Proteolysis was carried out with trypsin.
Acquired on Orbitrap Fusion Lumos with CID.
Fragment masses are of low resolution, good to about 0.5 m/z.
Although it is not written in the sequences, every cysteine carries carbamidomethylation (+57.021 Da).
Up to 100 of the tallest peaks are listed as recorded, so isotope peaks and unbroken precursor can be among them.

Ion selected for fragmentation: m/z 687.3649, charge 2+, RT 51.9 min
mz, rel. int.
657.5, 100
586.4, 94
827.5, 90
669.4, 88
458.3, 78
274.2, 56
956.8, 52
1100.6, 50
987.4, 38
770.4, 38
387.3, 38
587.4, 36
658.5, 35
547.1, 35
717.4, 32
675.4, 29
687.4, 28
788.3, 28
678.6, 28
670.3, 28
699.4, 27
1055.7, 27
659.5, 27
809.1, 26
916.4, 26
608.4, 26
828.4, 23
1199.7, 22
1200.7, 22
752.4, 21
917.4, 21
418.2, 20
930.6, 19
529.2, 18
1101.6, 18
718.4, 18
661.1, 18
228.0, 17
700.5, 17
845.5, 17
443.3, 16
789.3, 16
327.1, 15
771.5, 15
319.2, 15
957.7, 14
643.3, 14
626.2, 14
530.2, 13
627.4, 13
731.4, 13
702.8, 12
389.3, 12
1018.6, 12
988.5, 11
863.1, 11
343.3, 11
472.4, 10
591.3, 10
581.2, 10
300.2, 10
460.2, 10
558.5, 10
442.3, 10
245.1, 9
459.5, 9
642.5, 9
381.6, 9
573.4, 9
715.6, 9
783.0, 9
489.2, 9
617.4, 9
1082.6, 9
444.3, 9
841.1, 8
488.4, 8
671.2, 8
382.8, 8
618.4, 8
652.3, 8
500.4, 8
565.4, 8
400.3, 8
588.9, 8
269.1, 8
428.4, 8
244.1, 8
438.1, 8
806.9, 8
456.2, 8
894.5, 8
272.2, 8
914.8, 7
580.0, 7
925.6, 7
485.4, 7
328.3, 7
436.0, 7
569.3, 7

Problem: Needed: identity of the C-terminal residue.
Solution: It is arginine (R).

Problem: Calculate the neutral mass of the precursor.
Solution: It comes to 1372.715 Da, via (m/z − 1.00728) × 2.

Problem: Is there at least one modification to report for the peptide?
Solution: No, there is none to report.

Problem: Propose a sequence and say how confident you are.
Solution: {"SACVEGLAQAIVR": 0.99}

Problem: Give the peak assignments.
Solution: y2 274.2, y3 387.3, y4 458.3, y5 586.4, y6 657.5, y8 827.5, y9 956.8, y10 1055.7, y11^2 608.4, b3 319.2, b4 418.2, b5 547.1, b7 717.4, b8 788.3, b9 916.4, b10 987.4, b11 1100.6, y5-NH3 569.3, b4-H2O 400.3, b5-H2O 529.2, b7-H2O 699.4, b11-H2O 1082.6, y7 or b8-H2O 770.4, prec-H2O^2 678.6, y4 13C 459.5, y5 13C 587.4, y6 13C 658.5, b7 13C 718.4, b8 13C 789.3, y8 13C 828.4, y9 13C 957.7, b10 13C 988.5, b11 13C 1101.6

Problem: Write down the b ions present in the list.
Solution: b3, b4, b5, b7, b8, b9, b10 and b11.

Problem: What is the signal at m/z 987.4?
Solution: The ion b10 gives the peak at m/z 987.4; it corresponds to the first 10 residues (SACVEGLAQA), charge 1+.

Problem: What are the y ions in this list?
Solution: y2, y3, y4, y5, y6, y8, y9, y10 and y11.